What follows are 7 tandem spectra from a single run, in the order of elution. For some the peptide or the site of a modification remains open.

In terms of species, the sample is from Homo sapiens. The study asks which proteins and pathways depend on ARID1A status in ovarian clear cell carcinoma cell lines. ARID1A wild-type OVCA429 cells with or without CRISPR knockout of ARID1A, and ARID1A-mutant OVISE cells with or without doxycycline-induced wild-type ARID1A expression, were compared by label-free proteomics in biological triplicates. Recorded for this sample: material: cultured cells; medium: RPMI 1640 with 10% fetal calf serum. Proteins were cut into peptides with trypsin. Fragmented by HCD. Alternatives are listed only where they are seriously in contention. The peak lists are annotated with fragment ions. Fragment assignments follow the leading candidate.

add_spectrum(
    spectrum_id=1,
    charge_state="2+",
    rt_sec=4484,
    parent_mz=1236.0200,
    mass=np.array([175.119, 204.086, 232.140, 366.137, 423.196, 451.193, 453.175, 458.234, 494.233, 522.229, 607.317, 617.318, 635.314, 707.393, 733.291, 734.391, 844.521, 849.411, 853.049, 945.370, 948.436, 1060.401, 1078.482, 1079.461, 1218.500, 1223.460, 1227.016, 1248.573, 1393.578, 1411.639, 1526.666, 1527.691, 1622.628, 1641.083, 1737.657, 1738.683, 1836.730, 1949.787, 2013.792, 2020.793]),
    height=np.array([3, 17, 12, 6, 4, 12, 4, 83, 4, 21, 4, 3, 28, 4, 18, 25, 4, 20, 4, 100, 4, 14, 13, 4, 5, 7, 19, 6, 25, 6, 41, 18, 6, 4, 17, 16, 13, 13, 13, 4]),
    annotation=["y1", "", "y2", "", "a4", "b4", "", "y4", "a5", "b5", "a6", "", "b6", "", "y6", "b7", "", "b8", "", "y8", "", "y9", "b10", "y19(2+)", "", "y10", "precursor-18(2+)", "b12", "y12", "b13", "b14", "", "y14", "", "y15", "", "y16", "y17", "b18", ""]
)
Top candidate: PSEHALVDNDGLYDPDC[+57.0215]DPEGR, probability 99%
Species: Homo sapiens

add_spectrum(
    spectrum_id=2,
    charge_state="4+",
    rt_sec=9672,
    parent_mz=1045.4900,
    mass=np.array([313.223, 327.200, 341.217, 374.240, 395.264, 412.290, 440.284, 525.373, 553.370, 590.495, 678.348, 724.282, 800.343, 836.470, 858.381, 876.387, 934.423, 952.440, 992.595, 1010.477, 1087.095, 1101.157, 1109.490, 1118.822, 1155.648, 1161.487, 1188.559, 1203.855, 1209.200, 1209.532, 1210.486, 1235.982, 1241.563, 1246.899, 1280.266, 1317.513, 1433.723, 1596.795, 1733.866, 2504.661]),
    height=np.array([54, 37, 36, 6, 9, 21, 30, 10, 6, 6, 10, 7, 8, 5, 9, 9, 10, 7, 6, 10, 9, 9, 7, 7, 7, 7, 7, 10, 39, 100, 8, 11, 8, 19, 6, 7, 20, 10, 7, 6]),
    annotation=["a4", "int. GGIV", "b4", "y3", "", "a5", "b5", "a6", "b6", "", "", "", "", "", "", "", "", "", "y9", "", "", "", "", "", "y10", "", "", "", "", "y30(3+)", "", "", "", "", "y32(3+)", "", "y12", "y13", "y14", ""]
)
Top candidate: LGGIVLPN[+0.9840]DGQC[+57.0215]HLENNMYTMSHYYDYPSIAHLVQK, probability 25%; LGGIVLPNDGQC[+57.0215]HLEN[+0.9840]NMYTMSHYYDYPSIAHLVQK, probability 25%; LGGIVLPNDGQC[+57.0215]HLENN[+0.9840]MYTMSHYYDYPSIAHLVQK, probability 25%; LGGIVLPNDGQ[+0.9840]C[+57.0215]HLENNMYTMSHYYDYPSIAHLVQK, probability 15%
Same sequence; the site is what is uncertain.
Species: Homo sapiens

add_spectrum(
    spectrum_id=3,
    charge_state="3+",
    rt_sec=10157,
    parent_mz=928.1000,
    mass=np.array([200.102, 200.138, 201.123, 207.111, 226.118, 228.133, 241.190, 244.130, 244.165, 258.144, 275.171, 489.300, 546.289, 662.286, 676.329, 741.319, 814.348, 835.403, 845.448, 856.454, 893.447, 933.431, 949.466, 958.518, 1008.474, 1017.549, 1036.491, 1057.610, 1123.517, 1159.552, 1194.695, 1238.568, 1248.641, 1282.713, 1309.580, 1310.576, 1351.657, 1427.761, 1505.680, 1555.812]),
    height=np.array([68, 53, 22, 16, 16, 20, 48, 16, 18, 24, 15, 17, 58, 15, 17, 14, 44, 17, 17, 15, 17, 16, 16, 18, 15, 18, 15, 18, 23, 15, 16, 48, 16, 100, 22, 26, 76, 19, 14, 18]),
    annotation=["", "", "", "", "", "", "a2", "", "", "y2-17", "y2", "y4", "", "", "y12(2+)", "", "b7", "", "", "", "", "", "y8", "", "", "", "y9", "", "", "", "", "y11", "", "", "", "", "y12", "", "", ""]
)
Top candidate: [+42.0106]-LLEDGEDFNLGDALDSSNSMQTIQK, probability 90%
Species: Homo sapiens

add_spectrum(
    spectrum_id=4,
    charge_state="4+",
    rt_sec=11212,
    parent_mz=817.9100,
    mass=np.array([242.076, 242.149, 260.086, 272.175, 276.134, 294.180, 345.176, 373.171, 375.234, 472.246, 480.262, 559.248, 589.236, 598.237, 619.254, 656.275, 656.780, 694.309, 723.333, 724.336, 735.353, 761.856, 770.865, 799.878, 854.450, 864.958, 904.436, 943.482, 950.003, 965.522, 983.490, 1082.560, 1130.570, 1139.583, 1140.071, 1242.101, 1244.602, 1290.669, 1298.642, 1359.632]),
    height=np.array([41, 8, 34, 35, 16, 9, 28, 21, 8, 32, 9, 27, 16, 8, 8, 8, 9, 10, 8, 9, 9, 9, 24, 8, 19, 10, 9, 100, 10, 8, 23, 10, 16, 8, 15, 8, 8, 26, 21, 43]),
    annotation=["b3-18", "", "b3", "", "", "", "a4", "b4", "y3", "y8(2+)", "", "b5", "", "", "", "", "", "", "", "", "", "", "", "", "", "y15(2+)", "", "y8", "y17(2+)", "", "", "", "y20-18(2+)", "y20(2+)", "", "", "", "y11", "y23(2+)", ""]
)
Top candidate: DSGIWINGFDYTGISHITPHIPEINDSIR at M+1, probability 90%
Species: Homo sapiens

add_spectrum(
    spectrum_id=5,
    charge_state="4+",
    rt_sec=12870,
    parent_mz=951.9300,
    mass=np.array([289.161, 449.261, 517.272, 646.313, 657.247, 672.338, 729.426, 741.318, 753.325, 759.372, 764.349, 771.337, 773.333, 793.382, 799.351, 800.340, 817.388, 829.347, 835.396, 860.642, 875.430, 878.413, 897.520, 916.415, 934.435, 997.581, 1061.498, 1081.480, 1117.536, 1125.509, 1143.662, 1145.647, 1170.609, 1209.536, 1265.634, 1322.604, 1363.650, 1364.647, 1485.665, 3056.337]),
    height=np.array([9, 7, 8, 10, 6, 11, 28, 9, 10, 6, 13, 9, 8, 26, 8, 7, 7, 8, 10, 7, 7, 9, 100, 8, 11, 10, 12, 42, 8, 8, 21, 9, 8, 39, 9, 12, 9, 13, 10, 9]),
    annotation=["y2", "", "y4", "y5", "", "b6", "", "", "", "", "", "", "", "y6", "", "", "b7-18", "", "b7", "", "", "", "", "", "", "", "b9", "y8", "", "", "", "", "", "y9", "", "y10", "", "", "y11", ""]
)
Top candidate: SPLTIC[+57.0215]YPEYTGSNTYEEAAAYIQC[+57.0215]QFEDLNR at M+1, probability 85%
Species: Homo sapiens

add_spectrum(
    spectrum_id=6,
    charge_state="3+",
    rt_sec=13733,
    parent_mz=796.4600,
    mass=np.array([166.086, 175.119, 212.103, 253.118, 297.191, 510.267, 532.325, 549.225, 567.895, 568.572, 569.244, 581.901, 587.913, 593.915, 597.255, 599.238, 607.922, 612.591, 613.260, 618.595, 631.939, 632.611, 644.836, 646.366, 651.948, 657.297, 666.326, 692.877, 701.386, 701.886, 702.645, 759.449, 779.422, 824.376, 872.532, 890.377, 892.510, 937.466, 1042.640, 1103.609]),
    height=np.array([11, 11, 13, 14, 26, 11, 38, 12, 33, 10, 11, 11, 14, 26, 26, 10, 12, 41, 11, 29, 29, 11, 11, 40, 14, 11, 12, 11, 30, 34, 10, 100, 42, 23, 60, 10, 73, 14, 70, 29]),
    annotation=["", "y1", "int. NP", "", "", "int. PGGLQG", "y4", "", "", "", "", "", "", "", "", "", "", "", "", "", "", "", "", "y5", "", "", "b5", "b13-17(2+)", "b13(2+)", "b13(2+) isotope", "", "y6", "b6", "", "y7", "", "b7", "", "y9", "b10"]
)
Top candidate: IWHTQLLPGGLQGLILNPIFR at M+1, probability 75%; IWHTQLLPGGLQ[+0.9840]GLILNPIFR, probability 15%
Either deamidation, or the instrument picked a heavier isotope.
Species: Homo sapiens

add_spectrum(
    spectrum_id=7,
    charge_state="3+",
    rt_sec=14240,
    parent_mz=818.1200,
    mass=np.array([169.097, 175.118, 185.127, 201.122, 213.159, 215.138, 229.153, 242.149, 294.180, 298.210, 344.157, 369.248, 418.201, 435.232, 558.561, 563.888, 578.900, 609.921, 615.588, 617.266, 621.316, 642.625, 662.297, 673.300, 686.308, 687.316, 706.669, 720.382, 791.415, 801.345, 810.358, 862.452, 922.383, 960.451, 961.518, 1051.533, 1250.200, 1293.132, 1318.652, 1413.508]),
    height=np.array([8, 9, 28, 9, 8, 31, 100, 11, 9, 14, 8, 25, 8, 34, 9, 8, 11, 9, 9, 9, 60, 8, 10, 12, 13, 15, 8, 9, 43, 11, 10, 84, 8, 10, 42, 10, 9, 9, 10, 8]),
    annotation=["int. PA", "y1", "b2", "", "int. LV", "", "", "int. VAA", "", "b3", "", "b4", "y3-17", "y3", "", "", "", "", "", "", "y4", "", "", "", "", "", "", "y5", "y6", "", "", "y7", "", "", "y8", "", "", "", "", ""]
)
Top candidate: ALLAAGPALIANGDELVAAVWPYR at M+1, probability 85%
Species: Homo sapiens